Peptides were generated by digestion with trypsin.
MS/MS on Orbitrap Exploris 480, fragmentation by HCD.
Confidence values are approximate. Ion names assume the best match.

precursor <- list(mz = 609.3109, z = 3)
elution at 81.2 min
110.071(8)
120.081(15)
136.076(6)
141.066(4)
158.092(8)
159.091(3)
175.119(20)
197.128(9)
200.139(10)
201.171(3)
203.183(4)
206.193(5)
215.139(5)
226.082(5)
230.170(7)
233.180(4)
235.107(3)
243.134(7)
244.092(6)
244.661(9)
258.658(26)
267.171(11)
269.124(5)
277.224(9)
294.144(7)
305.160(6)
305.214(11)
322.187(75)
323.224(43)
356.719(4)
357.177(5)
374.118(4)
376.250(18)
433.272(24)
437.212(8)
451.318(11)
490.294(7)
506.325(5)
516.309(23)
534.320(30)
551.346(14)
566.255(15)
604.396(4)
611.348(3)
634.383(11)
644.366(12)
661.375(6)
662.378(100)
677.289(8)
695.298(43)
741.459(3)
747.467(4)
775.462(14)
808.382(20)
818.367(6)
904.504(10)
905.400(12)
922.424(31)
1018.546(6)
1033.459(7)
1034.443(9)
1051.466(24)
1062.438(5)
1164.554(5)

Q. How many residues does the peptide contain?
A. Residues: 13.

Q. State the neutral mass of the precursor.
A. In daltons, 1824.911, from (m/z − 1.00728) × 3.

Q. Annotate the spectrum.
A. y1+ +R = 175.12 | y2+ +F = 322.19 | y3+ +D = 437.21 | y4+ +E = 566.26 | y5+ +E = 695.30 | y6+ +I = 808.38 | y7+ +N = 922.42 | y8+ +E = 1051.47 | y9+ +I = 1164.55 | b1+ +[TMTpro]-A = 376.25 | b2+ +G = 433.27 | b3+ +T = 534.32 | b4+ +Q = 662.38 | b5+ +I = 775.46 | b6+ +E = 904.50 | b7+ +N = 1018.55 | y1-NH3+ = 158.09 | y2-NH3+ = 305.16 | y5-H2O+ = 677.29 | y7-NH3+ = 905.40 | y8-H2O+ = 1033.46 | y8-NH3+ = 1034.44 | b3-H2O+ = 516.31 | b4-H2O+ = 644.37 | a3+ = 506.33 | a4+ = 634.38 | a5+ = 747.47 | internal IE-CO = 215.14 | internal EN-H2O = 226.08 | internal IE = 243.13 | internal EN = 244.09 | internal IEN = 357.18 | internal EED = 374.12 | imm. F = 120.08 | intact tag = 305.21

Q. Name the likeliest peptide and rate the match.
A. [TMTpro]-AGTQIENIEEDFR
Estimated probability: 99%
Other contenders: n/a

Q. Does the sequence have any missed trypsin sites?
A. None were missed.

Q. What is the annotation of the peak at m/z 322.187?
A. m/z 322.187 corresponds to y2+, i.e. the last 2 residues (FR), charge 1+.

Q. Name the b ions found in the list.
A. b1, b2, b3, b4, b5, b6 and b7.